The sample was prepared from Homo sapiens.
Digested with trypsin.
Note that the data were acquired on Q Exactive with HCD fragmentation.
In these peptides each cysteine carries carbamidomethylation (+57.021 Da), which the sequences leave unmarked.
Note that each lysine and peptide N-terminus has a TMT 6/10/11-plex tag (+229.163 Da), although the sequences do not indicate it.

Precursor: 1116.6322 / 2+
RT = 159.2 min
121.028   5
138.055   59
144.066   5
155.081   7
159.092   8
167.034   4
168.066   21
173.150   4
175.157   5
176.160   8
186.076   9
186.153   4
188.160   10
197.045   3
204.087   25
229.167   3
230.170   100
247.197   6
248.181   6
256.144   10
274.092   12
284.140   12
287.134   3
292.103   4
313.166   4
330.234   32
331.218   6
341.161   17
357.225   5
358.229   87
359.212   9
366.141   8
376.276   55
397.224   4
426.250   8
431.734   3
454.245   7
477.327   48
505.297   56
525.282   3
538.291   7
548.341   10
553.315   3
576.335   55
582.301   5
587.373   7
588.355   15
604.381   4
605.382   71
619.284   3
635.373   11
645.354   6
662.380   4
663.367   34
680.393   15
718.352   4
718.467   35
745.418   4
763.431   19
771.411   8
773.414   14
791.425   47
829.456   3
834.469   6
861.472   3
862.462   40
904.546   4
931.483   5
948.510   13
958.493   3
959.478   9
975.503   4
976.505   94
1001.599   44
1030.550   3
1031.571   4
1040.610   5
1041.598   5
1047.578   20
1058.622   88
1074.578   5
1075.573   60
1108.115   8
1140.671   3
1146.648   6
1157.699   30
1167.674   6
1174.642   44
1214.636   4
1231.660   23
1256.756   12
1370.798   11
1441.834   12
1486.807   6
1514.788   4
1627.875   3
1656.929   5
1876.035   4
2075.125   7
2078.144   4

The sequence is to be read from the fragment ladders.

With m/z 1116.6322 and charge 2+, the precursor has a neutral mass of 2231.250 Da.

Reading from the C-terminal end, the y series starts at water plus a proton (19.018):
y1 376.276: +357.258 = K(+229.16)
y2 477.327: +101.051 = T
y3 605.382: +128.055 = Q
y4 718.467: +113.085 = L/I
y5 904.546: +186.079 = W
y6 1001.599: +97.053 = P
y7 1058.622: +57.023 = G
y9 1256.756: +198.134 = possibly V + V
y10 1370.798: +114.042 = N
y11 1441.834: +71.036 = A
y13 1656.929: +215.095 = a gap (could be N + T, or Q + S, in either order)
End of the y ladder to MH+: 575.33 = unidentified residues

b ladder (N-terminus first), start = proton (1.007):
b1 358.229: +357.222 = Q with the terminal +229.16
b2 505.297: +147.068 = F
b3 576.335: +71.038 = A
b4 663.367: +87.032 = S
b5 791.425: +128.058 = Q
b6 862.462: +71.037 = A
b7 976.505: +114.043 = N
b8 1075.573: +99.068 = V
b9 1174.642: +99.069 = V
b10 1231.660: +57.018 = G
b12 1514.788: +283.128 = a gap (could be P + W, in either order)
b13 1627.875: +113.087 = L/I
From: last b ion; to: whole peptide (MH+ - H2O); difference: 586.37 = unidentified residues

Matched peptide: QFASQANVVGPWIQTK. Calculated mass: 2231.247 Da. Telling L from I takes more than these masses.

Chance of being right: 0.99
Peaks accounted for: 155.081 [internal GP]; 159.092 [immonium W]; 230.170 [intact tag]; 256.144 [internal PW-CO]; 284.140 [internal PW]; 287.134 [internal ASQ]; 330.234 [a1]; 341.161 [internal GPW]; 358.229 [b1]; 376.276 [y1]; 397.224 [internal PWI]; 454.245 [internal GPWI]; 477.327 [y2]; 505.297 [b2]; 525.282 [internal PWIQ]; 548.341 [a3]; 576.335 [b3]; 587.373 [y3-H2O]; 588.355 [y3-NH3]; 605.382 [y3]; 635.373 [a4]; 645.354 [b4-H2O]; 663.367 [b4]; 718.467 [y4]; 763.431 [a5]; 773.414 [b5-H2O]; 791.425 [b5]; 834.469 [a6]; 862.462 [b6]; 904.546 [y5]; 948.510 [a7]; 958.493 [b7-H2O]; 959.478 [b7-NH3]; 976.505 [b7]; 1001.599 [y6]; 1040.610 [y7-H2O]; 1041.598 [y7-NH3]; 1047.578 [a8]; 1058.622 [y7]; 1075.573 [b8]; 1108.115 [precursor-NH3²⁺]; 1140.671 [y8-NH3]; 1146.648 [a9]; 1174.642 [b9]; 1214.636 [b10-NH3]; 1231.660 [b10]; 1256.756 [y9]; 1370.798 [y10]; 1441.834 [y11]; 1486.807 [a12]; 1514.788 [b12]; 1627.875 [b13]; 1656.929 [y13]